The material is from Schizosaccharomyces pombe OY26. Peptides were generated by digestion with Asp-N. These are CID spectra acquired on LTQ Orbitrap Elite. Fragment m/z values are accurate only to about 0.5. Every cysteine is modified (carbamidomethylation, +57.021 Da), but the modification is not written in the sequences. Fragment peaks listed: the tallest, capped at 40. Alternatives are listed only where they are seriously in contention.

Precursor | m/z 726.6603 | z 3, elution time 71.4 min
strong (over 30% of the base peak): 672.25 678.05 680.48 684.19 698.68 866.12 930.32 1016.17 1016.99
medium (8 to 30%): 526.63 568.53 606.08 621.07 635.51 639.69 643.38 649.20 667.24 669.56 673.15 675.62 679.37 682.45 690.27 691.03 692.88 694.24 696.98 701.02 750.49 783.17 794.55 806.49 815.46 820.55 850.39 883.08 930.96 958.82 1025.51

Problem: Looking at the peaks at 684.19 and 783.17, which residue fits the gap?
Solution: Taking the difference yields 98.98, in agreement with valine (V), residue mass 99.07.

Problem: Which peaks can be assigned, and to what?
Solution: b9^2+ (526.63), y6-NH3 (667.24), b18^3+ (678.05), y6 (684.19), b12^2+ (698.68), y7 (783.17), b15^2+ (866.12), b16^2+ (930.32), b18^2+ (1016.17), y9 (1025.51)

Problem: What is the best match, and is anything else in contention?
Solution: PSDCKYSVDTELVHVEGNE
Conf.: very strong, 99%

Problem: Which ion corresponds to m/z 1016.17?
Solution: That's b18^2+ at m/z 1016.17, in other words the first 18 residues (PSDCKYSVDTELVHVEGN), charge 2+.

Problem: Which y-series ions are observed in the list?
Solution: y6, y7 and y9.